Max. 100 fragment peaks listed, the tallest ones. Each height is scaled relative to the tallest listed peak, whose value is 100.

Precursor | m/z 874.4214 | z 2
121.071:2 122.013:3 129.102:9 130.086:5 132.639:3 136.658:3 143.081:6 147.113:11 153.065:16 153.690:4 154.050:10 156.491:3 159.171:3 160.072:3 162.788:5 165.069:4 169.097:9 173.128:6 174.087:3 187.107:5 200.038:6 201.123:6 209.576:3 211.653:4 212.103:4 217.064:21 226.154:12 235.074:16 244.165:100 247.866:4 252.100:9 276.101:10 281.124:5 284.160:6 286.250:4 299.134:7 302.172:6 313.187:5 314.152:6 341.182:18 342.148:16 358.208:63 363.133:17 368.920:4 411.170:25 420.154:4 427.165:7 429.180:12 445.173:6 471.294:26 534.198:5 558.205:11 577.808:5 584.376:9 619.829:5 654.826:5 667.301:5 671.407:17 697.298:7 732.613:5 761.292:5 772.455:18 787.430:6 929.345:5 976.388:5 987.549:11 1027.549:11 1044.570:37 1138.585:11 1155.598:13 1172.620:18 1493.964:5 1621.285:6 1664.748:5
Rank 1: C(+39.99)VVSM(+15.99)QGNTTSIINPK (medium, 70%)
Labelled peaks: y1-H2O at 129.102; y1-NH3 at 130.086; y1 at 147.113; int. VS-H2O at 169.097; int. SI-CO at 173.128; int. VS at 187.107; int. SI at 201.123; int. NP at 212.103; int. SM(+15.99)-H2O at 217.064; y2-H2O at 226.154; int. SM(+15.99) at 235.074; y2 at 244.165; int. M(+15.99)Q at 276.101; int. TSI-H2O at 284.160; int. TSI at 302.172; a3 at 314.152; y3-NH3 at 341.182; b3 at 342.148; y3 at 358.208; int. SM(+15.99)Q at 363.133; b4-H2O at 411.170; int. SM(+15.99)QG at 420.154; b4 at 429.180; y4 at 471.294; b5-H2O at 558.205; y11-H2O²⁺ at 577.808; y5 at 584.376; y6 at 671.407; b7-CH4SO at 697.298; b7 at 761.292; y7 at 772.455; b9 at 976.388; y9 at 987.549; y10-NH3 at 1027.549; y10 at 1044.570; y11-NH3 at 1155.598; y11 at 1172.620

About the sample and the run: Origin (species): Homo sapiens. The sample: material: purified recombinant KIF1C-GFP; treatment: none (KIF1C alone); salt: 150 mM NaCl. Proteolysis was carried out with trypsin. Mass spectrometer used: Orbitrap Fusion.